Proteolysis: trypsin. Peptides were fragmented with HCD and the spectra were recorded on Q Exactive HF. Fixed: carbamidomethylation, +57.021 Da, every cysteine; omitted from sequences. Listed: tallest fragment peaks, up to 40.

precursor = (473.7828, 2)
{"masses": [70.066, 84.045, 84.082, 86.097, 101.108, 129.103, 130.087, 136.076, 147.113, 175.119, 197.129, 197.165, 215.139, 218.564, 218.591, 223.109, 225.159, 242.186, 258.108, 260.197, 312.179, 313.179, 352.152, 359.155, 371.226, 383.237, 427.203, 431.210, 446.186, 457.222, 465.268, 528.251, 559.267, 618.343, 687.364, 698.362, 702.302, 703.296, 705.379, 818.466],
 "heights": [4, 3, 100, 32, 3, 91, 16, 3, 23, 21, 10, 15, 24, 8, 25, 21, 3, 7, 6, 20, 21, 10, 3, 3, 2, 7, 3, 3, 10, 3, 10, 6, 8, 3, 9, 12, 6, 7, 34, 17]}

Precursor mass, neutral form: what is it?
Result 945.551 Da; calc: (m/z − 1.00728) × 2.

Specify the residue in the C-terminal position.
Lysine (K).

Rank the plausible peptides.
{"KLSTQEIK": "99%"}

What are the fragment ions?
- 84.082: imm. K-NH3
- 129.103: y1-H2O
- 705.379: y6
- 86.097: imm. L/I
- 147.113: y1
- 260.197: y2
- 818.466: y7
- 130.087: y1-NH3
- 465.268: precursor-NH3 2+
- 446.186: int. STQE
- 687.364: b6
- 242.186: b2
- 101.108: a1
- 84.045: imm. E-H2O
- 618.343: y5
- 225.159: b2-NH3
- 359.155: int. TQE
- 371.226: y3-H2O

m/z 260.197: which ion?
Ion y2 is the peak at m/z 260.197: the last 2 residues (IK), charge 1+.